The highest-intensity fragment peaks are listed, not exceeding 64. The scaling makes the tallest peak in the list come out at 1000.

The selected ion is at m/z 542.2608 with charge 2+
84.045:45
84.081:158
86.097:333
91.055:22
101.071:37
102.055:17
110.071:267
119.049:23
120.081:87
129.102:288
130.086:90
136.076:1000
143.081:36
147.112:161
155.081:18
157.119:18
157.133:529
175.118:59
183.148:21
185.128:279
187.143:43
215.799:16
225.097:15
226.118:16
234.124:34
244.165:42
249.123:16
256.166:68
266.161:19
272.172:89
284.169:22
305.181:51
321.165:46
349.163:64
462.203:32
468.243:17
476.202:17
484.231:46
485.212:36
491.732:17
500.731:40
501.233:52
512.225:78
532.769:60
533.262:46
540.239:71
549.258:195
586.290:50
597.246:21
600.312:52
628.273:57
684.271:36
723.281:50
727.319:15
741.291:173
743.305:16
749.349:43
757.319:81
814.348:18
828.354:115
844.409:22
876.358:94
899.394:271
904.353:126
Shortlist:
  AIAAEC(cam)YSAK (firm)
Theoretical neutral mass: 1082.5066 Da
Cleavages seen: 7 of 9
Order not shown by the fragments: A1-I2, S8-A9
Ions assigned:
84.045,E-H2O immonium
84.081,K-NH3 immonium
86.097,L/I immonium
102.055,E immonium
129.102,y(1)-H2O
130.086,y(1)-NH3
136.076,Y immonium
143.081,int AA
147.112,y(1)
157.133,a(2)
185.128,b(2)
256.166,b(3)
305.181,y(3)
468.243,y(4)
628.273,y(5)
757.319,y(6)
828.354,y(7)
899.394,y(8)

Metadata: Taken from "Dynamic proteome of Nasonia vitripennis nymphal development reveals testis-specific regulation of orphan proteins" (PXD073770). The sample is from Nasonia vitripennis. Digestion was done with trypsin. The instrument in this experiment was Q Exactive HF.